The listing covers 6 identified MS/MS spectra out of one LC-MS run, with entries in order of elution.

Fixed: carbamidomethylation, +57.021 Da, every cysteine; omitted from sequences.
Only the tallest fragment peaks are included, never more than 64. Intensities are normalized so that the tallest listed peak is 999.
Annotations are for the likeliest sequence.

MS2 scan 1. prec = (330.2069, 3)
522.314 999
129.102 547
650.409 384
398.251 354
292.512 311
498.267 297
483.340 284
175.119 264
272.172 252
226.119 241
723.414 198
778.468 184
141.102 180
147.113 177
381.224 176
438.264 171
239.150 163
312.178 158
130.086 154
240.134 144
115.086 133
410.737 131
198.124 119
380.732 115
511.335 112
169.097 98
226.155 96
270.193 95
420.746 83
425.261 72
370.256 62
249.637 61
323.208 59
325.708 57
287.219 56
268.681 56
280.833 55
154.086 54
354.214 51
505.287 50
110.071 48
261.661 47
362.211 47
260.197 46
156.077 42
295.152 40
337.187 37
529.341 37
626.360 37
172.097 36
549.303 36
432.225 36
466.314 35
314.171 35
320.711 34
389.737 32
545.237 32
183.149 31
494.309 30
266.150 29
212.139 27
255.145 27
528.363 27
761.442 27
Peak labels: 175.119 y1 +R, 312.178 y2 +H, 425.261 y3 +L, 522.314 y4 +P, 261.661 y4++, 650.409 y5 +K, 325.708 y5++, 778.468 y6 +Q, 389.737 y6++, 438.264 y7++ +P, 292.512 y7+++, 295.152 y2-NH3, 505.287 y4-NH3, 761.442 y6-NH3, 381.224 y6-NH3++, 183.149 a2, 354.214 int. PQK, 110.071 imm. H
First choice: LPQKPLHR 99%

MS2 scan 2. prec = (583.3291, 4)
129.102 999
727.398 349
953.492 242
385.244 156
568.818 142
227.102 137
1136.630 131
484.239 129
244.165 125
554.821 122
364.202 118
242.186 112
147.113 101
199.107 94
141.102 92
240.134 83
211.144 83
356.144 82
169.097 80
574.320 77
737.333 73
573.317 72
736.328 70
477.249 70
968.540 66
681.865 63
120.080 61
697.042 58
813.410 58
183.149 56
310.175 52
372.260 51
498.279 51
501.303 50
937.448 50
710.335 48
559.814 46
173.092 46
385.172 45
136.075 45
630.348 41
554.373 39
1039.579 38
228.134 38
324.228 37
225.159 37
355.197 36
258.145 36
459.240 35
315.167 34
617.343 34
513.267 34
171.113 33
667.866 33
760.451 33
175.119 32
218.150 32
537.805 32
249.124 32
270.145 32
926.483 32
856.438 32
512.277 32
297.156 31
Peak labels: 147.113 y1 +K, 244.165 y2 +P, 372.260 y3 +K, 501.303 y4 +E, 630.348 y5 +E, 727.398 y6 +P, 364.202 y6++, 856.438 y7 +E, 953.492 y8 +P, 477.249 y8++, 697.042 y19+++, 242.186 b2 +LK, 129.102 y1-H2O, 355.197 y6-H2O++, 225.159 b2-NH3, 270.145 int. PAT, 324.228 int. PLL, 356.144 int. EPE, 385.172 int. PATD, 484.239 int. PEEK, 513.267 int. PATDK, 710.335 int. PEPEEK
First choice: LKPATDKDGKPLLPEPEEKPK 99%

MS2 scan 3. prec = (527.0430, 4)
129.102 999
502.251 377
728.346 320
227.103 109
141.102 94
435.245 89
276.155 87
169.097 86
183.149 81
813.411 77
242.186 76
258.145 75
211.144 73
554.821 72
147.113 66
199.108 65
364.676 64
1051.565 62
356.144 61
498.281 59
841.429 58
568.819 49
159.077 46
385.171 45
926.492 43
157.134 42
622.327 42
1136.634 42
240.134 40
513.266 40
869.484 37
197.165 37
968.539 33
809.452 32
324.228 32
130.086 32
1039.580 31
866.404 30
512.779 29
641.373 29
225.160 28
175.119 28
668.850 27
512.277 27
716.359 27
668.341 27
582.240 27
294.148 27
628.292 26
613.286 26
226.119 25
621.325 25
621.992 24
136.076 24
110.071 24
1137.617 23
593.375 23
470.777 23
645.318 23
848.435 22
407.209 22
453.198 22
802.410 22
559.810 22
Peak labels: 147.113 y1 +K, 276.155 y2 +E, 502.251 y4 +PE, 728.346 y6 +PE, 364.676 y6++, 841.429 y7 +L, 1051.565 y9 +PL, 621.992 y17+++, 242.186 b2 +LK, 926.492 b9, 129.102 y1-H2O, 130.086 y1-NH3, 258.145 y2-H2O, 613.286 y5-H2O, 225.160 b2-NH3, 324.228 int. PLL, 356.144 int. EPE, 385.171 int. PATD, 453.198 int. PEPE, 513.266 int. PATDK, 582.240 int. PEPEE, 628.292 int. PATDKD, 622.327 y17+++ isotope
First choice: LKPATDKDGKPLLPEPEEK 99%

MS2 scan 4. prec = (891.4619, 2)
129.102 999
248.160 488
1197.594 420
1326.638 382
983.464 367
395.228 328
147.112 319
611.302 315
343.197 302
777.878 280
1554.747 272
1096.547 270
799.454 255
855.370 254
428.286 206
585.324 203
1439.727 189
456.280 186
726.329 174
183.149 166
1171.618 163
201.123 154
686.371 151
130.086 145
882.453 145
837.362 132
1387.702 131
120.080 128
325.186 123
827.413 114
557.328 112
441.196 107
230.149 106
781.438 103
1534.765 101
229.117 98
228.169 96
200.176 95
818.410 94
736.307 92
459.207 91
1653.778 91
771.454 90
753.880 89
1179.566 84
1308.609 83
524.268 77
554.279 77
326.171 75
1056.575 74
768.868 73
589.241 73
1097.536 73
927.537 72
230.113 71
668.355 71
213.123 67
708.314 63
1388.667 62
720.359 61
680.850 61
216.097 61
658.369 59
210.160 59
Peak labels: 147.112 y1 +K, 248.160 y2 +T, 395.228 y3 +F, 524.268 y4 +E, 611.302 y5 +S, 726.329 y6 +D, 855.370 y7 +E, 983.464 y8 +K, 1096.547 y9 +L, 1197.594 y10 +T, 1326.638 y11 +E, 1439.727 y12 +L, 720.359 y12++, 1554.747 y13 +D, 777.878 y13++, 827.413 y14++ +V, 228.169 b2 +KV, 343.197 b3 +D, 456.280 b4 +L, 585.324 b5 +E, 686.371 b6 +T, 799.454 b7 +L, 1171.618 b10 +KED, 1387.702 b12 +SE, 1534.765 b13 +F, 818.410 b14++ +T, 129.102 y1-H2O, 130.086 y1-NH3, 230.149 y2-H2O, 708.314 y6-H2O, 837.362 y7-H2O, 768.868 y13-H2O++, 210.160 b2-H2O, 325.186 b3-H2O, 326.171 b3-NH3, 668.355 b6-H2O, 781.438 b7-H2O, 200.176 a2, 428.286 a4, 557.328 a5, 771.454 a7, 882.453 p-H2O++, 201.123 int. DL-CO, 229.117 int. DL, 459.207 int. DLET, 120.080 imm. F
First choice: KVDLETLKEDSEFTK 99%

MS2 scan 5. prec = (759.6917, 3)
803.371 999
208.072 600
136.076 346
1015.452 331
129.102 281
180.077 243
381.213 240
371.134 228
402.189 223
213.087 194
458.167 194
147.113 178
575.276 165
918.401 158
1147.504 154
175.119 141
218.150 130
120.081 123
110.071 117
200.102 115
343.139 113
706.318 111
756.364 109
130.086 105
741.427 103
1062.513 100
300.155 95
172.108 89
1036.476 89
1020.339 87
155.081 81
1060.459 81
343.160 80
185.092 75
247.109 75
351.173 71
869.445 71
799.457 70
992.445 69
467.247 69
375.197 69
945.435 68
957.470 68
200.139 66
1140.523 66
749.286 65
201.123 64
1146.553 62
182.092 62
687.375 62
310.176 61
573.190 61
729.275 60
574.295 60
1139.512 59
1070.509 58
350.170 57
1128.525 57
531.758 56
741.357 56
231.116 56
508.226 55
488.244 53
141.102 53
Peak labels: 175.119 y1 +R, 375.197 y3 +AE, 575.276 y5 +AE, 706.318 y6 +M, 803.371 y7 +P, 402.189 y7++, 918.401 y8 +D, 1015.452 y9 +P, 508.226 y9++, 200.102 b2 +QA, 182.092 b2-H2O, 756.364 b7-NH3, 869.445 b8-NH3, 172.108 a2, 574.295 int. PPHIE, 110.071 imm. H
First choice: QAPPHIELSNSSPDPMAEAER isolated at M+1 90%

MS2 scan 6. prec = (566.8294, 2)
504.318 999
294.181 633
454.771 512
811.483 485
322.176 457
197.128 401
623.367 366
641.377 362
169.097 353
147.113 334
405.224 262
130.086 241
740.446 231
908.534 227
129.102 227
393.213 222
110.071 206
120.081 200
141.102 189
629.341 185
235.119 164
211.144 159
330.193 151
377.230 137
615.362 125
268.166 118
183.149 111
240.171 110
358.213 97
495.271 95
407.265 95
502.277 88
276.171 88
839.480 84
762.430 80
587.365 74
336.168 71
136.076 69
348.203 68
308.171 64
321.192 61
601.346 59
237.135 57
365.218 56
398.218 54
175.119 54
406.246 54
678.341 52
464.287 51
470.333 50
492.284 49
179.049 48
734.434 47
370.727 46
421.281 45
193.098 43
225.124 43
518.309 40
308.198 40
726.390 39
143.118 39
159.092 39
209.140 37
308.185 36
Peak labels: 147.113 y1 +K, 294.181 y2 +F, 407.265 y3 +I, 504.318 y4 +P, 641.377 y5 +H, 321.192 y5++, 740.446 y6 +V, 370.727 y6++, 811.483 y7 +A, 406.246 y7++, 908.534 y8 +P, 454.771 y8++, 225.124 b2 +[-17.0265]-QL, 322.176 b3 +P, 393.213 b4 +A, 492.284 b5 +V, 629.341 b6 +H, 726.390 b7 +P, 839.480 b8 +I, 129.102 y1-H2O, 130.086 y1-NH3, 276.171 y2-H2O, 197.128 a2, 365.218 a4, 464.287 a5, 601.346 a6, 141.102 int. PA-CO, 169.097 int. PA, 183.149 int. LP-CO, 209.140 int. VH-CO, 211.144 int. LP, 235.119 int. HP, 237.135 int. VH, 268.166 int. PAV, 308.171 int. AVH, 348.203 int. HPI, 358.213 int. PIF, 405.224 int. PAVH, 495.271 int. HPIF, 502.277 int. PAVHP, 615.362 int. PAVHPI, 110.071 imm. H, 120.081 imm. F
First choice: [-17.0265]-QLPAVHPIFK 99%

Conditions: Sample origin: Homo sapiens. Experimental condition: clinical group: histologically normal; time: adult; material: B cells; extract: basic reversed-phase peptide fractionation; method: basic reversed-phase fractionation, LTQ Orbitrap Elite; fraction: 01. Protease used: trypsin. Fragmentation mode: HCD.